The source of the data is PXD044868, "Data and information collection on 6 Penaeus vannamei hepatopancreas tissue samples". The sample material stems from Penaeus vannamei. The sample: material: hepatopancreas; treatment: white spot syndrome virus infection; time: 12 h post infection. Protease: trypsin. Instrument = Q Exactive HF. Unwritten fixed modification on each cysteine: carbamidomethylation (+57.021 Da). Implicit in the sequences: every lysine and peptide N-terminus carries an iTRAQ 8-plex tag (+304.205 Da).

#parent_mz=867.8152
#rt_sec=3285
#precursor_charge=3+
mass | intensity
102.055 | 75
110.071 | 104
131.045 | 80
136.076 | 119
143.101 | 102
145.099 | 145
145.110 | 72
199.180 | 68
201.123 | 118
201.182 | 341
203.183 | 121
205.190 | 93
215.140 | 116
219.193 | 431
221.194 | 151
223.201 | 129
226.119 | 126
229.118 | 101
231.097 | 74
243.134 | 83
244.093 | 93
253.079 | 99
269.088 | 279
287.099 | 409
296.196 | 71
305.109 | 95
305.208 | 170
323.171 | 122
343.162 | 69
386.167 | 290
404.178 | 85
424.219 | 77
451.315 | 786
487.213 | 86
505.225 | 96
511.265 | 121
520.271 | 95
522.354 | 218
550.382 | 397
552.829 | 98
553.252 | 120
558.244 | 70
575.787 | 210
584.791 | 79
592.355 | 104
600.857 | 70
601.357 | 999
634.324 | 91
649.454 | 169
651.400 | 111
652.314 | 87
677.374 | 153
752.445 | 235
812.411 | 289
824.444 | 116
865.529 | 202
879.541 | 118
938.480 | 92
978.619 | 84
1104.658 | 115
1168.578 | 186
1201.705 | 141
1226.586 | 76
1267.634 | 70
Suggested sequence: GSEVFNTEVENLILTEAK (secure, 99%)
Modified residues: only the fixed ones | Formula: C101[13C]14H189N27[15N]2O38 | Calculated monoisotopic mass: 2600.4159 Da | Bond coverage: 11 of 17 | Protein match: Apoptosis inhibitor (C7M84_000538, A0A3R7MEY7) | Organism: Penaeus vannamei | Order not shown by the fragments: G1-V4, T7-E8, E10-L12
Fragment ions:
* 451.315 = y_1
* 752.445 = y_4
* 522.354 = y_2
* 865.529 = y_5
* 1168.578 = b_8
* 677.374 = b_4
* 824.444 = b_5
* 651.400 = y_3
* 938.480 = b_6
* 978.619 = y_6
* 102.055 = E immonium
* 1267.634 = b_9
* 343.162 = VEN internal